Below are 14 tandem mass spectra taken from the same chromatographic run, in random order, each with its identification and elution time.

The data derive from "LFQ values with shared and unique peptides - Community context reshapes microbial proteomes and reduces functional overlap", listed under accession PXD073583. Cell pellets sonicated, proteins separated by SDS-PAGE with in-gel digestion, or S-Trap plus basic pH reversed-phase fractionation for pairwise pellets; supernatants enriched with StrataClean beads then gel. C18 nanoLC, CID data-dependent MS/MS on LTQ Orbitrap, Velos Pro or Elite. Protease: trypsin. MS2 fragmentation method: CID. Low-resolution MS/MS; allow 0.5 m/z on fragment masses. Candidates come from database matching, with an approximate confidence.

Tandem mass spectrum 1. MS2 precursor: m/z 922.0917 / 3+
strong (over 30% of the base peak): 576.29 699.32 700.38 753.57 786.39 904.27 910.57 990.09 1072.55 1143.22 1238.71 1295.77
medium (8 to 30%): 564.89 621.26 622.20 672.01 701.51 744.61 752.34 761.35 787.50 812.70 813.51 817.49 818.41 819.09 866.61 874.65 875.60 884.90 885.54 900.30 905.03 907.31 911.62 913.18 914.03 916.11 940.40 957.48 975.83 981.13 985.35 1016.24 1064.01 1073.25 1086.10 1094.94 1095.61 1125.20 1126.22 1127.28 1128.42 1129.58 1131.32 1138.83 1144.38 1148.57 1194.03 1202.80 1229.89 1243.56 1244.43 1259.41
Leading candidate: DKYTITYMDGAYVDGNGNPISEANR (prob. 0.99)
Interpreted peaks:
786.39	y7
990.09	b18 2+
576.29	y5
1072.55	y20 2+
1295.77	b24 2+
753.57	y14 2+
1238.71	b23 2+
904.27	b16 2+
916.11	parent-H2O 3+
1243.56	y12
787.50	y7 13C
1094.94	b20 2+
940.40	y18 2+ or y9-NH3
957.48	y9
564.89	y11 2+
817.49	y16 2+
1086.10	b20-H2O 2+
621.26	b5
900.30	y8
819.09	b14 2+
1244.43	y12 13C
672.01	y13 2+
761.35	b13 2+
Elution time: 59.4 minutes

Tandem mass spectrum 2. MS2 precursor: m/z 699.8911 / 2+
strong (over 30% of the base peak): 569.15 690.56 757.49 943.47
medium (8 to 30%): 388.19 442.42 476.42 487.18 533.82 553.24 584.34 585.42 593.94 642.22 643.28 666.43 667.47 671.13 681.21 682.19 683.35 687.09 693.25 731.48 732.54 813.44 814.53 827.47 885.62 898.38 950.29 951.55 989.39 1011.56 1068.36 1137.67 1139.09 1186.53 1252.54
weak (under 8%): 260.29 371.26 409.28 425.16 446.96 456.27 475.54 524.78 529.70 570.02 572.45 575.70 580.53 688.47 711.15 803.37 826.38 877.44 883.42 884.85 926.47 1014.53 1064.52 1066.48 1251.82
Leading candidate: VIGDAWGQAIGAIK (prob. 0.99)
Interpreted peaks:
690.56	parent-H2O 2+
757.49	y8
943.47	y9
642.22	b6
1011.56	b10
388.19	y4
681.21	b7-H2O
683.35	y7-NH3
593.94	y12 2+
1252.54	b13
1186.53	y12
898.38	b9
1068.36	b11
827.47	b8
371.26	y4-NH3
1014.53	y10
926.47	y9-NH3
572.45	y6
260.29	y2
456.27	b5
Elution time: 65.4 minutes

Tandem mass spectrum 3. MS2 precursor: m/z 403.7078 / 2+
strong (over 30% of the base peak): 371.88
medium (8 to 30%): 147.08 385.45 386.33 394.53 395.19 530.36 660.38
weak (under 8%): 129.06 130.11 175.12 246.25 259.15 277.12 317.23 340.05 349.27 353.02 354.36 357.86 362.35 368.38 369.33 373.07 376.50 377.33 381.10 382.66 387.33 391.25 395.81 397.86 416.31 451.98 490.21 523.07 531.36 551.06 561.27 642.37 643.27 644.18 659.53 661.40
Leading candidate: M(ox)ENVAVK (prob. 0.99)
Interpreted peaks:
530.36	y5
147.08	y1
394.53	parent-H2O 2+
660.38	b6
643.27	b6-NH3
317.23	y3
246.25	y2
490.21	b4
659.53	y6
277.12	b2
130.11	y1-NH3
661.40	b6 13C
259.15	b2-H2O
561.27	b5
531.36	y5 13C
644.18	b6-NH3 13C
Elution time: 12.4 minutes

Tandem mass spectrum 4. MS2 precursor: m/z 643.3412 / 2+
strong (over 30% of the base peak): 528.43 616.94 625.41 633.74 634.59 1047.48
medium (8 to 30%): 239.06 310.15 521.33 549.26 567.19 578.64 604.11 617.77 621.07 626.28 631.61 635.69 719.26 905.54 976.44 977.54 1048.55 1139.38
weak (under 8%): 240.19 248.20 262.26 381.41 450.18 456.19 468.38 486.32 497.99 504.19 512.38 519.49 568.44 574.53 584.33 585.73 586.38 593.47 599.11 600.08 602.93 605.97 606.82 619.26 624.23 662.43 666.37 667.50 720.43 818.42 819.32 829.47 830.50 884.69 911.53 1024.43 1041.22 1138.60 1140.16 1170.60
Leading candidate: THAASVGSVTIDK (prob. 0.99)
Interpreted peaks:
634.59	parent-H2O 2+
1047.48	y11
719.26	y7
239.06	b2
1048.55	y11 13C
310.15	b3
905.54	y9
976.44	y10
567.19	b6
549.26	b6-H2O
1139.38	b12
977.54	y10 13C
662.43	y6
1024.43	b11
818.42	y8
720.43	y7 13C
819.32	y8 13C
624.23	b7
450.18	b5-H2O
Elution time: 25.7 minutes

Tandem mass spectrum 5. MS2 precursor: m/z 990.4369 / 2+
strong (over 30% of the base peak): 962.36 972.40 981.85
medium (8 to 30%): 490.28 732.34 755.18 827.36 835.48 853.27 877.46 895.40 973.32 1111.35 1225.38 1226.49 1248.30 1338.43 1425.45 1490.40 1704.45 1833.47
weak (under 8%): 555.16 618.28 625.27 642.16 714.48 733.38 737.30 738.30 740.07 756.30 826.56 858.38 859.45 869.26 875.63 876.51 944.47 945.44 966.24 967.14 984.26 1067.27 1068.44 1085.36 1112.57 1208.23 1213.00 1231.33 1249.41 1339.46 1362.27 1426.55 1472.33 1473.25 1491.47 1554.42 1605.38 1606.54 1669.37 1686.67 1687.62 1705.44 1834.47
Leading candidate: YFDESLNDTYNQDVEK (prob. 0.90)
Interpreted peaks:
1225.38	y10
732.34	y6
877.46	y7-H2O
1111.35	y9
895.40	y7
1425.45	y12
1704.45	b14
835.48	y14 2+
1226.49	y10 13C
1338.43	y11
1248.30	b10
490.28	y4
1833.47	b15
755.18	b6
1490.40	b12
869.26	b7
984.26	b8
618.28	y5
1605.38	b13
1705.44	b14 13C
1085.36	b9
1834.47	b15 13C
1231.33	b10-NH3
1426.55	y12 13C
1554.42	y13
737.30	b6-H2O
1362.27	b11
1491.47	b12 13C
642.16	b5
1249.41	b10 13C
1339.46	y11 13C
1068.44	b9-NH3
1606.54	b13 13C
733.38	y6 13C
966.24	b8-H2O
1687.62	b14-NH3
756.30	b6 13C
1472.33	b12-H2O
1686.67	b14-H2O
555.16	b4
1067.27	b9-H2O
Elution time: 54.0 minutes

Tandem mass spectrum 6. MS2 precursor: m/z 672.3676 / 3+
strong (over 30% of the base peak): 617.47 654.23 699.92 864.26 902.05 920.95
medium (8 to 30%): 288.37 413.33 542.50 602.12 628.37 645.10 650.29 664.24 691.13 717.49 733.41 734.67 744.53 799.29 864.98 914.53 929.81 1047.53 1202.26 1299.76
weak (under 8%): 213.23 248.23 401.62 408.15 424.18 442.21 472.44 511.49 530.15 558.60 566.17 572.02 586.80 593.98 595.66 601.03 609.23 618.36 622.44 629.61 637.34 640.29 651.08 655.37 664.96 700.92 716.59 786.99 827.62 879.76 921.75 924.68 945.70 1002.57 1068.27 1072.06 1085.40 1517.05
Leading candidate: VLPSNIDNAFDLVSEIIR (prob. 0.99)
Interpreted peaks:
920.95	b17 2+
864.26	b16 2+
902.05	y16 2+
699.92	b13 2+
617.47	y5
799.29	b15-H2O 2+ or b15-NH3 2+
691.13	b13-H2O 2+
734.67	b14-H2O 2+
650.29	b12 2+
1299.76	b12
288.37	y2
593.98	b11 2+
530.15	y4
924.68	b9
213.23	b2
716.59	y6
618.36	y5 13C
Elution time: 76.8 minutes

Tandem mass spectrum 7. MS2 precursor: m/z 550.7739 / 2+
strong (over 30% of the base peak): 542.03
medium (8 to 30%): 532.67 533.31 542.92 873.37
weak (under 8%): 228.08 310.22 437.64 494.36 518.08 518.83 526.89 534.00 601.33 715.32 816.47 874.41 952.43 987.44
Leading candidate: INGTNYQYK (prob. 0.99)
Interpreted peaks:
542.03	parent-H2O 2+
873.37	y7
874.41	y7 13C
715.32	y5
228.08	b2
494.36	y8 2+
310.22	y2
601.33	y4
Elution time: 22.4 minutes

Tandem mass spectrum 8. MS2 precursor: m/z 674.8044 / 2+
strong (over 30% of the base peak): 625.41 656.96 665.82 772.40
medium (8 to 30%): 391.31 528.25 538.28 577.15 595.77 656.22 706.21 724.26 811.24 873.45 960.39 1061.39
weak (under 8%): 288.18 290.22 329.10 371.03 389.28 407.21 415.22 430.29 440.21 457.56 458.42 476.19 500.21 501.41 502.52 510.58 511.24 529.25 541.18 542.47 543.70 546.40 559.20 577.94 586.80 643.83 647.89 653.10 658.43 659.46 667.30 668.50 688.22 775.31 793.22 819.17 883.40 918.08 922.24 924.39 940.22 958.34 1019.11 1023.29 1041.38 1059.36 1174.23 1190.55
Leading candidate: SAETSTFSFTDR (prob. 0.99)
Interpreted peaks:
665.82	parent-H2O 2+
625.41	y5
772.40	y6
873.45	y7
595.77	y10 2+
538.28	y4
1061.39	y9
960.39	y8
391.31	y3
706.21	b7-H2O
724.26	b7
811.24	b8
577.15	b6
559.20	b6-H2O
476.19	b5
389.28	b4
793.22	b8-H2O
1059.36	b10
958.34	b9
290.22	y2
1190.55	y10
1041.38	b10-H2O
288.18	b3
Elution time: 46.1 minutes

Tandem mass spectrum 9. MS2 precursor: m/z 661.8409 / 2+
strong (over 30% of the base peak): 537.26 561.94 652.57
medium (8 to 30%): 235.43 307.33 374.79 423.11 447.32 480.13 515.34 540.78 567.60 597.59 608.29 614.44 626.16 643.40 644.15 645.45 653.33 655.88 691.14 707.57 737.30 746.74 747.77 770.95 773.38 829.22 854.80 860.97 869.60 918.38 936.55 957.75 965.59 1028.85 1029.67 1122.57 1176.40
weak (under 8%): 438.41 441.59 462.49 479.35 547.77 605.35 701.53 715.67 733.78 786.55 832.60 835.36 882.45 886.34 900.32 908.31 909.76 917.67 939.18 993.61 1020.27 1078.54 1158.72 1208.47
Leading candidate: SIWTQVANEFK (prob. 0.99)
Interpreted peaks:
652.57	parent-H2O 2+
561.94	y9 2+
537.26	y4
936.55	y8
1122.57	y9
608.29	y5
423.11	y3
835.36	y7
882.45	b8-H2O
786.55	b7
900.32	b8
Elution time: 69.7 minutes

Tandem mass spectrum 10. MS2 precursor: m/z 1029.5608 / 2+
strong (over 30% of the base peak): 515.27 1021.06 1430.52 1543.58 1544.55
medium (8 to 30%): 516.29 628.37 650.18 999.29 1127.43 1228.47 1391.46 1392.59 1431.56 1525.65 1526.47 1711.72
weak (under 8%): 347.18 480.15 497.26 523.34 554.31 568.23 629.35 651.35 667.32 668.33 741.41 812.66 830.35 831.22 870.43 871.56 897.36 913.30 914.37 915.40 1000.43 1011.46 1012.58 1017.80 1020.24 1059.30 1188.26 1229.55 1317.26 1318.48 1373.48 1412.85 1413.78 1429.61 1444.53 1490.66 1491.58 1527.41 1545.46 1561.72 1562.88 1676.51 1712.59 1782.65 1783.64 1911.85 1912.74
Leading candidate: IGLVNAVYTQEELLPAAEK (prob. 0.99)
Interpreted peaks:
515.27	y5
1543.58	b14
1544.55	b14 13C
1430.52	b13
1391.46	y12
628.37	y6
1228.47	y11
1392.59	y12 13C
1526.47	b14-NH3
1525.65	b14-H2O
516.29	y5 13C
1711.72	b16
1431.56	b13 13C
650.18	b7-NH3
1127.43	y10
999.29	y9
830.35	b8
1229.55	y11 13C
1712.59	b16 13C
1490.66	y13
741.41	y7
667.32	b7
1783.64	b17 13C
1000.43	y9 13C
1782.65	b17
629.35	y6 13C
347.18	y3
1561.72	y14
568.23	b6
1527.41	b14-NH3 13C
831.22	b8 13C
1059.30	b10
1491.58	y13 13C
480.15	b5-NH3
913.30	b9-H2O
870.43	y8
1912.74	b18 13C
1911.85	b18
651.35	b7-NH3 13C
668.33	b7 13C
1373.48	y12-H2O
1562.88	y14 13C
Elution time: 68.9 minutes

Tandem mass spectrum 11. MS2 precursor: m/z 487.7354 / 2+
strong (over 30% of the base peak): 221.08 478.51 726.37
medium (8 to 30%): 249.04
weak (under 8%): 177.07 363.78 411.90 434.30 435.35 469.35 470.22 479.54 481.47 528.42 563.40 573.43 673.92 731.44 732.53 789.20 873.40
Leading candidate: TFYETWK (prob. 0.98)
Interpreted peaks:
726.37	y5
221.08	a2
478.51	parent-H2O 2+
249.04	b2
563.40	y4
434.30	y3
363.78	y5 2+
435.35	y3 13C
Elution time: 44.9 minutes

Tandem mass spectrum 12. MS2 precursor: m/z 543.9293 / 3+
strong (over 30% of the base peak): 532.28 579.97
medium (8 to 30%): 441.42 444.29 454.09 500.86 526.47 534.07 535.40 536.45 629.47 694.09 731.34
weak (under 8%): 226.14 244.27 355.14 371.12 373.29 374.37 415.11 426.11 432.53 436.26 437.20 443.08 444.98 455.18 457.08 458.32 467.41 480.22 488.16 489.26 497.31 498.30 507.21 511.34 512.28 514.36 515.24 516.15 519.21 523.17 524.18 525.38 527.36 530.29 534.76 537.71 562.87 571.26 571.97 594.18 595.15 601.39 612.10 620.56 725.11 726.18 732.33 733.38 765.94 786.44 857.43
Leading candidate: ENEVSALRNEDPEK (prob. 0.99)
Interpreted peaks:
579.97	y10 2+
536.45	y9 2+
629.47	y11 2+ or b11 2+
454.09	b4-H2O
500.86	y8 2+
441.42	b8-H2O 2+
444.29	y7 2+ or a4
694.09	y12 2+
731.34	y6
488.16	y4
226.14	b2-H2O
732.33	y6 13C
489.26	y4 13C
Elution time: 32.7 minutes

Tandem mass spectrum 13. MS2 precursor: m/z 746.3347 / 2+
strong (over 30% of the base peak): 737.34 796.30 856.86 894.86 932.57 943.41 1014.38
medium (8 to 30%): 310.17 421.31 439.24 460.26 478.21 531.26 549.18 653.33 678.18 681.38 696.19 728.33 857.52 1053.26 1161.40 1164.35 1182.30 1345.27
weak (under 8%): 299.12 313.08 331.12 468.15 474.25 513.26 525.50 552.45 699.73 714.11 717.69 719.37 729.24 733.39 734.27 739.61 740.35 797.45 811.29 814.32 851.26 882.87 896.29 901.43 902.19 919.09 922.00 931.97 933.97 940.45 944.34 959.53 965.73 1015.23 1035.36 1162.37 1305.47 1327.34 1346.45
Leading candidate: ADGSFAFDEIEYK (prob. 0.99)
Interpreted peaks:
737.34	parent-H2O 2+
943.41	y7
1014.38	y8
796.30	y6
1161.40	y9
439.24	y3
1182.30	b11
310.17	y2
1053.26	b10
549.18	b6
531.26	b6-H2O
696.19	b7
1164.35	b11-H2O
678.18	b7-H2O
1345.27	b12
460.26	b5-H2O
681.38	y5
653.33	y11 2+
478.21	b5
1035.36	b10-H2O
1327.34	b12-H2O
944.34	y7 13C
811.29	b8
1015.23	y8 13C
940.45	b9
1305.47	y11
1162.37	y9 13C
331.12	b4
313.08	b4-H2O
1346.45	b12 13C
797.45	y6 13C
Elution time: 64.2 minutes

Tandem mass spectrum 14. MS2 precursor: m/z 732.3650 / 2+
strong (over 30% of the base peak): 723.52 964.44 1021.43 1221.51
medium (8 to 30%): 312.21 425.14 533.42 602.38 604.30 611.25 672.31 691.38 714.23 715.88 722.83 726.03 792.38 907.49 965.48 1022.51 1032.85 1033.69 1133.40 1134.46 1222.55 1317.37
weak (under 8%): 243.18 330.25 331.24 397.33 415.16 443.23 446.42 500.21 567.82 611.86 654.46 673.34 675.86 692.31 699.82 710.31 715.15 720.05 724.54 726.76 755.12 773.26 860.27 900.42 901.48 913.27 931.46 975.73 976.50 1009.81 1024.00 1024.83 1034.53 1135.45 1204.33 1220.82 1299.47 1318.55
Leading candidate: IESIGGDTSASDALK (prob. 0.99)
Interpreted peaks:
723.52	parent-H2O 2+
1021.43	y11
1221.51	y13
964.44	y10
611.25	y13 2+
1022.51	y11 13C
1134.46	y12
792.38	y8
691.38	y7
1222.55	y13 13C
425.14	b4-H2O
533.42	y5
965.48	y10 13C
604.30	y6
672.31	b7
907.49	y9
312.21	b3-H2O
602.38	y13-H2O 2+
1133.40	b12
330.25	b3
443.23	b4
500.21	b5
1135.45	y12 13C
331.24	y3
567.82	y12 2+
931.46	b10
773.26	b8
692.31	y7 13C
675.86	y14 2+
415.16	a4
860.27	b9
Elution time: 42.1 minutes